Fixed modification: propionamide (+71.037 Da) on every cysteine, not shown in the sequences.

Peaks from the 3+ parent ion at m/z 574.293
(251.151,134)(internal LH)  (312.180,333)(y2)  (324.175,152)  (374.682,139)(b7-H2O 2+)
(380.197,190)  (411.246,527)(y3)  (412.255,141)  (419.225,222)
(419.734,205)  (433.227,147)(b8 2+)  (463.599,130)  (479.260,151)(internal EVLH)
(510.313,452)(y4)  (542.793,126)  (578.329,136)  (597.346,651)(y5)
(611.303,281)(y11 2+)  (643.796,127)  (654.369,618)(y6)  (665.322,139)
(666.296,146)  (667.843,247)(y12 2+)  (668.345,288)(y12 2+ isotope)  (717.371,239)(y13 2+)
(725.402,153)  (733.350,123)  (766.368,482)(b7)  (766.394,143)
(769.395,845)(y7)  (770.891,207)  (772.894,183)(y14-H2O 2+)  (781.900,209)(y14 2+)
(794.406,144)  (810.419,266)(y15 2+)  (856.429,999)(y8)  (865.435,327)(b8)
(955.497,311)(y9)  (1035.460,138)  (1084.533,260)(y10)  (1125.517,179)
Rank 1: TGEVLHEVSN(deam)GSVVHR, very high
Modifications: deamidation on N10 | Formula: C72H117N23O26 | Monoisotopic mass: 1719.8540 Da | Matched intensity: 74% | Protein: Zinc finger MYM-type protein 3 (ZMYM3, Q14202) | Order not shown by the fragments: H15-R16

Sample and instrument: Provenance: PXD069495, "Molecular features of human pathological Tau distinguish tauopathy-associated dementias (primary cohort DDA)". The sample material stems from Homo sapiens. The sample: material: cerebral cortex; clinical group: chronic traumatic encephalopathy; extract: sarkosyl-insoluble fraction. Digestion enzyme: trypsin. Acquired on timsTOF Pro.